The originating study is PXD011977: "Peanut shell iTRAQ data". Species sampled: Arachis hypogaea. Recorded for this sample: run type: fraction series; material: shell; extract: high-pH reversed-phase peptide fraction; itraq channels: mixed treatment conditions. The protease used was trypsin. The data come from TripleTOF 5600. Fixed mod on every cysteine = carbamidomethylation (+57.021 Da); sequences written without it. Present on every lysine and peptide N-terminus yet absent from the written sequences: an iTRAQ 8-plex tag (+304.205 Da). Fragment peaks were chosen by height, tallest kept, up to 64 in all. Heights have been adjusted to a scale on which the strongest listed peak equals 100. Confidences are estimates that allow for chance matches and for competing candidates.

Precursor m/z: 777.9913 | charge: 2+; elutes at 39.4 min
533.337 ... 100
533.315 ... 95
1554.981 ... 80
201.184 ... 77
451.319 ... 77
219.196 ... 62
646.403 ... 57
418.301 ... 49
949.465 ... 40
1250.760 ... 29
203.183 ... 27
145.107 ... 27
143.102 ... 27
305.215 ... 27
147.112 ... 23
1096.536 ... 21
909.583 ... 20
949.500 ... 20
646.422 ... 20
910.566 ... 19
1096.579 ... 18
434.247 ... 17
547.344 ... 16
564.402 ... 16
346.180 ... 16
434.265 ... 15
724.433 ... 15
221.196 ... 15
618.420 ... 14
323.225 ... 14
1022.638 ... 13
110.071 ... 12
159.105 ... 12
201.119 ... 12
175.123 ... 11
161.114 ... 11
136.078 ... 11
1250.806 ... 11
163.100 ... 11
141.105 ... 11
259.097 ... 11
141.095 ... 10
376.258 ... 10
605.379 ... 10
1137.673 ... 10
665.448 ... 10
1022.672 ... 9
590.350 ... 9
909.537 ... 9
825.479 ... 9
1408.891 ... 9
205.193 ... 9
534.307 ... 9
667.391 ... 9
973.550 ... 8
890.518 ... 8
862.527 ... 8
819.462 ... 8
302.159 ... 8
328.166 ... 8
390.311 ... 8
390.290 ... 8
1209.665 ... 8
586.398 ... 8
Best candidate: LDLPFTLK 0.99
Modifications: only the fixed ones
Chemical formula: C60[13C]14H123N15[15N]2O18
Theoretical neutral mass: 1553.9642 Da
Precursor mass error: +2.4 ppm
Bond coverage: 6 of 7
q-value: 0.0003
Residues the ladder does not order: P4-F5
Annotation: 533.315 b2, 451.319 y1, 646.403 b3, 418.301 b1, 909.583 y5, 564.402 y2, 618.420 a3, 1137.673 y7, 665.448 y3, 1022.672 y6, 973.550 b6-H2O, 890.518 b5, 862.527 a5